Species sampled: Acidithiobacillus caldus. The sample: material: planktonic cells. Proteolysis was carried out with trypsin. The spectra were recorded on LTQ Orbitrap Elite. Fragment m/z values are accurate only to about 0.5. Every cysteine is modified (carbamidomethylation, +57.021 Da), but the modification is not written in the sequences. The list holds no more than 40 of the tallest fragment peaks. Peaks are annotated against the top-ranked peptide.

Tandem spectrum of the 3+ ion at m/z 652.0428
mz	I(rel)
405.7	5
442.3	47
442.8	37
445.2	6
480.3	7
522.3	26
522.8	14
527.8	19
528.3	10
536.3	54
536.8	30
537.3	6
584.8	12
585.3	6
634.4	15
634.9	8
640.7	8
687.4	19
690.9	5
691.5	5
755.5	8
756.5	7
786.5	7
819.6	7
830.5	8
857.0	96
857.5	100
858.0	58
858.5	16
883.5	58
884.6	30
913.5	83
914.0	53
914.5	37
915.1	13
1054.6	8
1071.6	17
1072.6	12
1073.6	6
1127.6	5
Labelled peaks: y4+ (445.2), y6+ (687.4), y7+ (786.5), y8+ (883.5), y8++ (442.3), y10+ (1127.6), y15++ (857.0), y16++ (913.5), b9+ (1071.6), b9++ (536.3), b10++ (584.8), b11++ (634.4), b13++ (755.5), b14++ (819.6), b9-NH3+ (1054.6), b9-NH3++ or b9-H2O++ (527.8), y8+ M+1 (884.6), b9+ M+1 (1072.6)
Match: KISNIRDMLPVLEQVAK (99%)
Modified residues: none
Theoretical neutral mass: 1953.1081 Da
Precursor error: -0.8 ppm
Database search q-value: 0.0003
Protein match: Chaperonin GroEL (groEL, A0A1E7YW66)
Protein positions: 226-242
Order taken from the database: S3-D7, M8-L9, L12-E13, V15-K17